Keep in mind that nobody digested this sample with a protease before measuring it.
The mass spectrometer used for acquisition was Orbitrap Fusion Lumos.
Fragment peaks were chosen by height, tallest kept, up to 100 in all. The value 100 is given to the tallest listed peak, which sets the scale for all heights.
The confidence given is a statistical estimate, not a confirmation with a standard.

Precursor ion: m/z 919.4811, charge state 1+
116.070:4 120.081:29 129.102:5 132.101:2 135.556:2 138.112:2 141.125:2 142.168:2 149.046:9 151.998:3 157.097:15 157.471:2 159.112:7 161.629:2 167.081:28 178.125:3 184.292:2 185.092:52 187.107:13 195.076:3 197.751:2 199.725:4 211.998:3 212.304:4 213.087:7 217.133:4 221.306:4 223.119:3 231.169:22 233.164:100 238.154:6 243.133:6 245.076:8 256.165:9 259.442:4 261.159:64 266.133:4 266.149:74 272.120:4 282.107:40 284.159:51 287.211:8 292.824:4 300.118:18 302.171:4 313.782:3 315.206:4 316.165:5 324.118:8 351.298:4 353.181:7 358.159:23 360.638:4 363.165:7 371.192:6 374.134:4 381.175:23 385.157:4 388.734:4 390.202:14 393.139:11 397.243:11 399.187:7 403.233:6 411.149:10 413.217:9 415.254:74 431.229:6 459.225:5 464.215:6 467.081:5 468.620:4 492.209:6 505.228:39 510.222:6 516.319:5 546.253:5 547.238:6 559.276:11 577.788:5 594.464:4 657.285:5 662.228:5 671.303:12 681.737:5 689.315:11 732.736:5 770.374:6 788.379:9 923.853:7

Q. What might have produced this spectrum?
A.
- FLEDPSVL, very high

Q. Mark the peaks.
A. [(120.081, "immonium F"), (132.101, "y1"), (231.169, "y2"), (233.164, "a2"), (261.159, "b2"), (266.149, "internal-PSV-H2O"), (282.107, "internal-DPS-H2O"), (284.159, "internal-PSV"), (300.118, "internal-DPS"), (358.159, "internal-LED"), (390.202, "b3"), (397.243, "y4-H2O"), (399.187, "internal-DPSV"), (415.254, "y4"), (505.228, "b4"), (671.303, "b6-H2O"), (689.315, "b6"), (770.374, "b7-H2O"), (788.379, "b7")]

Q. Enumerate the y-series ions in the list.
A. y1, y2 and y4.

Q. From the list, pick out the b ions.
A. b2, b3, b4, b6 and b7.